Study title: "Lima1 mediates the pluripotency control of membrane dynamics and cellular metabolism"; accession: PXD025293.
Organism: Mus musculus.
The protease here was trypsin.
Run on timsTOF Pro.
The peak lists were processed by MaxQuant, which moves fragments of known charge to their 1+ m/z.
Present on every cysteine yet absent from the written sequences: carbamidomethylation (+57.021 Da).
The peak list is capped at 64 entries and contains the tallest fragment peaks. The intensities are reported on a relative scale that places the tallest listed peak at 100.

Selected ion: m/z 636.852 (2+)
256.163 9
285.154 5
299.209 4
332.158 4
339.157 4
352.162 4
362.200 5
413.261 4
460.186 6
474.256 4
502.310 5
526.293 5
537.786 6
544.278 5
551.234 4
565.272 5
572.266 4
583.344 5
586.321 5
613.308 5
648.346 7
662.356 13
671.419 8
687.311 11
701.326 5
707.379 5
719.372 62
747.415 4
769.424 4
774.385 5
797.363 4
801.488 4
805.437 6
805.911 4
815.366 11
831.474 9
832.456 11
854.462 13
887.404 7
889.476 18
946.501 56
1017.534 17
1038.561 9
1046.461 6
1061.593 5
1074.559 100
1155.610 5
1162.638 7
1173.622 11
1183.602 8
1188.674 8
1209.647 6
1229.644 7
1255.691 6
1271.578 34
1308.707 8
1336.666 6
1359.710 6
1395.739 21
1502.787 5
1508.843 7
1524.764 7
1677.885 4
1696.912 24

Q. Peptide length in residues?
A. Length: 13 residues.

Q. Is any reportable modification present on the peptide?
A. Nope.

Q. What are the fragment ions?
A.
mz,ion
662.36,y5
719.37,y6 +G
832.46,y7 +I
889.48,y8 +G
946.50,y9 +G
1017.53,y10 +A
1074.56,y11 +G
537.79,y11²⁺
1173.62,y12 +V
256.16,b3 +VVG
1155.61,y12-H2O
285.15,VGAG internal
460.19,IGCE internal

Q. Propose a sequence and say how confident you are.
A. VVGAGGIGCELLK
Confidence: very strong

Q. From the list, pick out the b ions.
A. b3.